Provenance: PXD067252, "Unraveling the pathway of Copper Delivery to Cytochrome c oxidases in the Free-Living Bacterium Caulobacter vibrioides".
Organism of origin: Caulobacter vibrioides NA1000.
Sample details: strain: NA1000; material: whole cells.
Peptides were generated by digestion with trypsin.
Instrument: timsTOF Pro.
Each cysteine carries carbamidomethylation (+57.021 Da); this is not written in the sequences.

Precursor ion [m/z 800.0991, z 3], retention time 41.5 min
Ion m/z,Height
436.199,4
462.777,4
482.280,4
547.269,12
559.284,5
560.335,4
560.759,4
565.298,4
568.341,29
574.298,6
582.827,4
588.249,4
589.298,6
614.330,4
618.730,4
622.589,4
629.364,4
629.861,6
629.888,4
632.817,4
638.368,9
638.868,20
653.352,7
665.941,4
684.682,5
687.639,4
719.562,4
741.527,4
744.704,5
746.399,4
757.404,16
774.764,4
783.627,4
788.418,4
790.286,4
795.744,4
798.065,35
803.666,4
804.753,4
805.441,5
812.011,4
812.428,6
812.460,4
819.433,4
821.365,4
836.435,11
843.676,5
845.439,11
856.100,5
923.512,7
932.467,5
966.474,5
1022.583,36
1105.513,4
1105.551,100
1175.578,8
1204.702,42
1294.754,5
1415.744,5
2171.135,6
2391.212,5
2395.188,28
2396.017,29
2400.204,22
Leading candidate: QLKLPDVEVLSAPYGQLPDTSK
Confidence: 90%
Close rivals: none
Modifications: none
Share of listed intensity explained: 45%
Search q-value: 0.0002
Species: Caulobacter vibrioides
Measured neutral mass: 2397.275 Da
Residues whose order the peaks leave open: Q1-E8, S11-A12, P13-Y14, Q16-L17, P18-K22
Fragment assignments: 547.27 y5 | 559.28 int PYGQL | 568.34 b10++ | 638.37 b12-H2O++ | 638.87 b12-NH3++ | 653.35 int PDVEVL | 788.42 y7 | 845.44 y8 | 923.51 b8 | 1022.58 b9 | 1105.55 y10 | 1204.70 b11-H2O